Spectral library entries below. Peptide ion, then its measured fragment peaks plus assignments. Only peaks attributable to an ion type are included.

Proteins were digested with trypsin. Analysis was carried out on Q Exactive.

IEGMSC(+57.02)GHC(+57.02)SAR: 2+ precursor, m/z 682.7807
110.072: 4 (immonium H)
175.119: 5 (y1)
215.139: 24 (a2)
243.134: 13 (b2)
300.156: 31 (b3)
333.191: 6 (y3)
458.680: 5 (y8-18(2+))
467.687: 6 (y8(2+))
493.221: 12 (y4)
561.716: 22 (y10(2+))
617.231: 10 (y11-18(2+))
630.279: 22 (y5)
687.300: 41 (y6)
847.333: 28 (y7)
934.360: 100 (y8)
1122.424: 99 (y10)
Probability: 0.99

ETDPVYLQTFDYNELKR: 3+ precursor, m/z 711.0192
169.134: 26 (internal PV-28)
175.119: 9 (y1)
197.129: 13 (internal PV)
203.103: 4 (a2)
212.104: 3 (internal QT-18)
213.087: 10 (b2-18)
230.114: 2 (internal QT)
235.145: 2 (internal VY-28)
242.150: 5 (internal LQ)
249.160: 12 (internal YL-28)
263.140: 3 (internal VY)
277.156: 4 (internal YL)
303.215: 3 (y2)
312.156: 7 (internal DPV)
328.115: 4 (b3-18)
360.192: 17 (internal PVY)
405.215: 5 (internal YLQ)
416.298: 5 (y3)
425.167: 16 (b4-18)
473.276: 5 (internal PVYL)
475.220: 4 (internal DPVY)
524.236: 7 (b5-18)
545.342: 7 (y4)
601.337: 3 (internal PVYLQ)
642.358: 3 (y5-17)
648.323: 8 (y10-18(2+))
659.385: 14 (y5)
805.423: 3 (y6-17)
822.448: 56 (y6)
920.448: 6 (y7-17)
937.475: 54 (y7)
1067.520: 2 (y8-17)
1084.542: 60 (y8)
1167.582: 2 (y9-18)
1168.569: 5 (y9-17)
1185.592: 100 (y9)
1295.636: 5 (y10-18)
1296.631: 59 (y10-17)
1313.651: 46 (y10)
1408.722: 3 (y11-18)
1426.733: 32 (y11)
1572.773: 6 (y12-17)
1589.792: 34 (y12)
1785.921: 9 (y14)
Probability: 0.99